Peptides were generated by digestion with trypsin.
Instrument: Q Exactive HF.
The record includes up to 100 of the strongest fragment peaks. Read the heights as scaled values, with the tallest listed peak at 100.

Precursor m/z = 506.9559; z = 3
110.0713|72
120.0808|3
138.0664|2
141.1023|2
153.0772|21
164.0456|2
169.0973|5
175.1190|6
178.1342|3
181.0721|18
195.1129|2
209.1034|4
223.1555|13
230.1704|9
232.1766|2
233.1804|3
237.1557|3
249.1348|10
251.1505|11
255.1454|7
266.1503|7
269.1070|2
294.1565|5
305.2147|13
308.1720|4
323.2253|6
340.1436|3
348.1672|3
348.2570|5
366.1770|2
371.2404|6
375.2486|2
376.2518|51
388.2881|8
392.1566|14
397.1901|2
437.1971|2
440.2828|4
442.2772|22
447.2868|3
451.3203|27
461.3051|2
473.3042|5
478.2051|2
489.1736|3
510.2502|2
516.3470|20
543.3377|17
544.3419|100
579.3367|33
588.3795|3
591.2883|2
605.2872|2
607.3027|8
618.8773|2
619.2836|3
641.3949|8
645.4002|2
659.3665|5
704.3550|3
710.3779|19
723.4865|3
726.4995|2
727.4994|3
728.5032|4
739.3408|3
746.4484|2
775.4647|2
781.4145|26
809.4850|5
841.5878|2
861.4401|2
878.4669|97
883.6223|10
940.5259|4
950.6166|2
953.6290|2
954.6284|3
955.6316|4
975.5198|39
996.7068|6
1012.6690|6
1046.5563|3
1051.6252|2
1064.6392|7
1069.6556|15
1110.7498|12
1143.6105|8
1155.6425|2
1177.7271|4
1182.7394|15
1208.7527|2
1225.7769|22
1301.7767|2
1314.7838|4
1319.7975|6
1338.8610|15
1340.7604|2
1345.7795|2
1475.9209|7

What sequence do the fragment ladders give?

Precursor record: m/z 506.9559 | charge 3+ | neutral mass 1517.846 Da.

y series | from C-terminus | start H2O + H+ (19.018):
y1 175.1190: +156.1012 = R
y3 371.2404: +196.1214 = a gap that fits P + V (order open)
y4 442.2772: +71.0368 = A
y5 579.3367: +137.0595 = H
y6 710.3779: +131.0412 = M
y7 781.4145: +71.0366 = A
y8 878.4669: +97.0524 = P
y9 975.5198: +97.0529 = P
y10 1046.5563: +71.0365 = A
y11 1143.6105: +97.0542 = P
From the last y ion to the whole peptide (MH+): 375.24 = A with the terminal +304.21

b series, read from the N-terminus, beginning at a proton (1.007):
b1 376.2518: +375.2445 = A with the terminal +304.21
b2 473.3042: +97.0524 = P
b3 544.3419: +71.0377 = A
b4 641.3949: +97.0530 = P
b6 809.4850: +168.0901 = a gap that fits A + P (order open)
b7 940.5259: +131.0409 = M

Partial sequence: [TMTpro]-APAPPAMHA{196.1214}R.

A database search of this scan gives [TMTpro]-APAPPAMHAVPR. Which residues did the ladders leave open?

196.1214: VP, 196.121 by calculation
Its calculated mass is 1517.846 Da, and the precursor gives 1517.846.

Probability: 0.99
Fragment assignments: 175.1190: y1, 371.2404: y3, 442.2772: y4, 579.3367: y5, 710.3779: y6, 781.4145: y7, 878.4669: y8, 975.5198: y9, 1046.5563: y10, 1143.6105: y11, 376.2518: b1, 473.3042: b2, 544.3419: b3, 641.3949: b4, 809.4850: b6, 940.5259: b7, 255.1454: y2-NH3, 861.4401: y8-NH3, 348.2570: a1, 516.3470: a3, 141.1023: internal PA-CO, 169.0973: internal PA, 195.1129: internal PP, 209.1034: internal HA, 266.1503: internal PAP, 269.1070: internal MH, 308.1720: internal HAV, 340.1436: internal AMH, 397.1901: internal PPAM, 437.1971: internal PAMH, 605.2872: internal PPAMHA, 607.3027: internal PAMHAV, 110.0713: H immonium, 305.2147: whole tag